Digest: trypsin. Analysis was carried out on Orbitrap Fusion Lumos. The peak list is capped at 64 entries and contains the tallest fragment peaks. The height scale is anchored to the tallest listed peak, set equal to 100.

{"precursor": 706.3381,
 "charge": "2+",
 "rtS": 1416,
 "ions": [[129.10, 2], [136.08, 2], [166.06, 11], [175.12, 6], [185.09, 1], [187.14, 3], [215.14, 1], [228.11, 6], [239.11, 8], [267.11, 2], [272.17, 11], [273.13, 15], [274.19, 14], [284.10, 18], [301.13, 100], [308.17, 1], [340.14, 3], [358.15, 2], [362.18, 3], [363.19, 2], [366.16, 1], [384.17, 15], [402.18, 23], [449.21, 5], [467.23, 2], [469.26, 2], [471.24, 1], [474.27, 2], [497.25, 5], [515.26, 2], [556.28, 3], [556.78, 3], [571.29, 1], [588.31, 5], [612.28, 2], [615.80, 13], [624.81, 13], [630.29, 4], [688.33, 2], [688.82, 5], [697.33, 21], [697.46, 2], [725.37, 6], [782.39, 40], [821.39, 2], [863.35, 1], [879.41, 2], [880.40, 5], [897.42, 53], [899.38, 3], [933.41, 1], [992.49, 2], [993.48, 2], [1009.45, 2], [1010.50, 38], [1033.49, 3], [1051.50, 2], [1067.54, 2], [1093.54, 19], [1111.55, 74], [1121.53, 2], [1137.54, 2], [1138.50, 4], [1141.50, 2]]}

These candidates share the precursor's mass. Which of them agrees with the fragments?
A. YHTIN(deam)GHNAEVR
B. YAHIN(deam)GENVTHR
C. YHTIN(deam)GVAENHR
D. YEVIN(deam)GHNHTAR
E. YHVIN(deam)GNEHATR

Final answer: A, YHTIN(deam)GHNAEVR. b and y ions that find a matching peak: 18 for A, 2 for B, 14 for C, 2 for D and 6 for E.

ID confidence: 99%
Ions assigned: 136.08 is imm Y | 175.12 is y1 | 187.14 is TI-CO internal | 215.14 is TI internal | 239.11 is HT internal | 273.13 is a2 | 274.19 is y2 | 301.13 is b2 | 384.17 is b3-H2O | 402.18 is b3 | 449.21 is y8++ | 467.23 is HTIN(deam) internal | 474.27 is y4 | 497.25 is b4-H2O | 515.26 is b4 | 556.28 is y10++ | 556.78 is y10++ iso1 | 571.29 is y5-NH3 | 588.31 is y5 | 612.28 is b5-H2O | 615.80 is y11-H2O++ | 624.81 is y11++ | 630.29 is b5 | 697.33 is precursor-H2O++ | 725.37 is y6 | 782.39 is y7 | 879.41 is y8-H2O | 880.40 is y8-NH3 | 897.42 is y8 | 992.49 is y9-H2O | 993.48 is y9-NH3 | 1009.45 is b9 | 1010.50 is y9 | 1093.54 is y10-H2O | 1111.55 is y10 | 1138.50 is b10